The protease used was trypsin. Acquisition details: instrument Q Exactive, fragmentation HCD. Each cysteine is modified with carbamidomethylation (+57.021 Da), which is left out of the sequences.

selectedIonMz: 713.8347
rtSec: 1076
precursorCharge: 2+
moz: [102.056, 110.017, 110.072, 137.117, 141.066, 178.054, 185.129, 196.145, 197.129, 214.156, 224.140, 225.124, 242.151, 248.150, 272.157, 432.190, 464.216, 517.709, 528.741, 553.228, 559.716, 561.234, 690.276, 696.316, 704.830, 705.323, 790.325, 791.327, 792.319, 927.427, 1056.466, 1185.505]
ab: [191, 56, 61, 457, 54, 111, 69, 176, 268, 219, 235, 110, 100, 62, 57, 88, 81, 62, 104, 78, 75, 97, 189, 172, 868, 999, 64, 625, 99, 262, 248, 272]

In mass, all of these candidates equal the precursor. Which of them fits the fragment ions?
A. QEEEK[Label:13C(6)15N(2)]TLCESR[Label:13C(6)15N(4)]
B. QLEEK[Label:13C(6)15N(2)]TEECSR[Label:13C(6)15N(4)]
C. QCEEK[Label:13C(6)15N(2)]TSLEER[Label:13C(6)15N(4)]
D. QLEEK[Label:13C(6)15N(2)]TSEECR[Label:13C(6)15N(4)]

B
Count of matched b and y ions: 3 for A, 12 for B, 1 for C and 9 for D.

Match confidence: 0.99
Peak assignments:
- 185.129: y1+
- 272.157: y2+
- 432.190: y3+
- 561.234: y4+
- 690.276: y5+
- 791.327: y6+
- 927.427: y7+
- 464.216: y7++
- 1056.466: y8+
- 528.741: y8++
- 1185.505: y9+
- 242.151: b2+
- 224.140: b2-H2O+
- 225.124: b2-NH3+
- 214.156: a2+
- 704.830: prec-H2O++
- 705.323: prec-NH3++
- 102.056: imm. E